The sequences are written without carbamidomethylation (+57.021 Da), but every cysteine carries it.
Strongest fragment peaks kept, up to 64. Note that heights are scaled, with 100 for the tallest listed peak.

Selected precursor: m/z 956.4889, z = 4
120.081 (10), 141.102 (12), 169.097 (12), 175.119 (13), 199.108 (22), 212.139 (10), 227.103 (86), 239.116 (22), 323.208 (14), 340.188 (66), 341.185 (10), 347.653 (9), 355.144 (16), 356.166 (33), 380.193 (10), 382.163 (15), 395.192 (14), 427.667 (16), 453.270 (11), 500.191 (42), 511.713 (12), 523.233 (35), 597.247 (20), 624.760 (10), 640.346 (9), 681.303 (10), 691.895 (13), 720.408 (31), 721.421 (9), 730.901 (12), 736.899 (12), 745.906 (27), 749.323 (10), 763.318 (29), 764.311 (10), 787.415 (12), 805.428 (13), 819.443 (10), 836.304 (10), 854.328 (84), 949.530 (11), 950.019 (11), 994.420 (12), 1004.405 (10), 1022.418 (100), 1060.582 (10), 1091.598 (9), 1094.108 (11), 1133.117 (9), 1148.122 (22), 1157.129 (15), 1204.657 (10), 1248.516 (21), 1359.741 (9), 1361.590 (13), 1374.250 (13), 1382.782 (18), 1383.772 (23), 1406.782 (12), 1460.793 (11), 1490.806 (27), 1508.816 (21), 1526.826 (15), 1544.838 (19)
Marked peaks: nothing assigned
Candidate sequences: not identified
Precursor neutral mass: 3821.926 Da

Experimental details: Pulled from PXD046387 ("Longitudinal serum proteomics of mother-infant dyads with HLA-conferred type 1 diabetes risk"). Sample source (organism): Homo sapiens. Experimental condition: material: serum; clinical group: HLA-conferred type 1 diabetes risk. Digested with trypsin. Spectra were recorded on Q Exactive HF using HCD fragmentation.